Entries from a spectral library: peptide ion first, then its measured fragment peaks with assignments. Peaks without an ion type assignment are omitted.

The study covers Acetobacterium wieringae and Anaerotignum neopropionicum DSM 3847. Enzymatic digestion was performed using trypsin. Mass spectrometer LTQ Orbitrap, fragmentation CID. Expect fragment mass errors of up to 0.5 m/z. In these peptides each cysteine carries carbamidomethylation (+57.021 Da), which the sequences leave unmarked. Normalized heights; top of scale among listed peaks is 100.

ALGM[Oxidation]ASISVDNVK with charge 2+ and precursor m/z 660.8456
1174.57:15.0(b12) 1136.60:39.6(y11) 961.43:15.7(b10) 932.48:83.7(y9) 861.48:96.9(y8)
774.38:63.3(y7) 651.88:40.0(parent-18^2) 642.38:100.0(b7-18) 632.34:10.2(a7) 625.42:19.0(y12^2)
574.32:30.2(y5) 568.66:51.1(y11^2) 547.19:18.7(b6) 475.30:45.9(y4) 389.28:20.2(b4)
360.27:17.1(y3)
Confidence: 0.99

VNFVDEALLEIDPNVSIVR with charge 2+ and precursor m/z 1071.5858
1967.87:8.9(b18) 1755.66:4.7(b16) 1669.58:5.7(b15 isotope) 1668.59:26.1(b15) 1367.93:8.1(y12)
1358.34:57.7(b12) 1254.59:25.4(y11) 1243.42:72.9(b11) 1226.41:7.6(b11-17) 1225.70:7.7(b11-18)
1142.70:4.4(y10 isotope) 1141.71:40.9(y10) 1130.37:44.6(b10) 1113.50:8.5(b10-17) 1013.46:5.9(y9 isotope)
1012.59:58.6(y9) 1001.37:30.7(b9) 984.47:10.2(b9-17) 983.26:4.2(b9-18) 900.62:4.1(y8 isotope)
899.53:100.0(y8) 888.31:16.2(b8) 784.49:83.2(y7 or y14^2) 474.51:16.5(y4)
Confidence: 0.90

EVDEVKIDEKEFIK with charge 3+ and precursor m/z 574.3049
1021.41:4.2(y8) 1003.56:5.8(y8-18) 928.37:8.6(b8) 911.54:15.5(b8-18 isotope) 910.44:82.7(b8-18)
793.59:3.5(y6) 779.00:4.6(b13-18^2) 746.86:35.0(y12^2) 689.40:9.9(y11^2) 625.18:29.1(y10^2)
568.33:10.1(parent-18^3) 536.39:7.8(y4) 518.31:4.8(y4-18) 498.44:16.7(y12^3) 455.04:18.1(y7^2 or b4-18)
397.50:100.0(y6^2) 344.11:4.2(b3) 332.85:5.2(y5^2) 326.04:4.3(b3-18)
Confidence: 0.99

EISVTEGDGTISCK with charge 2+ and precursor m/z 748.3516
1253.65:24.9(y12) 1166.60:6.4(y11) 1102.34:11.7(b11) 1084.37:16.7(b11-18) 1067.46:100.0(y10)
1049.42:5.7(y10-18) 989.28:3.7(b10) 971.26:6.1(b10-18) 966.45:33.3(y9) 948.49:3.2(y9-18)
837.48:53.1(y8) 831.25:7.0(b8) 819.34:3.4(y8-18) 780.38:9.5(y7) 739.36:10.0(parent-18^2)
665.55:14.3(y6) 659.20:7.8(b6) 641.36:8.5(b6-18) 627.29:17.9(y12^2) 618.40:7.6(y12-18^2)
608.51:3.5(y5) 534.34:5.1(y10^2) 512.48:4.3(b5-18) 507.22:9.0(y4) 394.26:30.1(y3)
312.24:5.9(b3-18) 307.08:5.5(y2)
Confidence: 0.99

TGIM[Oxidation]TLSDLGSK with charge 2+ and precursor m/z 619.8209
967.51:81.7(y9) 930.57:28.5(b9-18) 820.64:30.3(y8) 719.52:15.2(y7) 611.06:100.0(parent-18^2)
606.47:55.8(y6) 588.42:15.6(y6-18) 519.42:8.6(y5) 419.14:14.6(b4) 404.18:33.4(y4)
Confidence: 0.99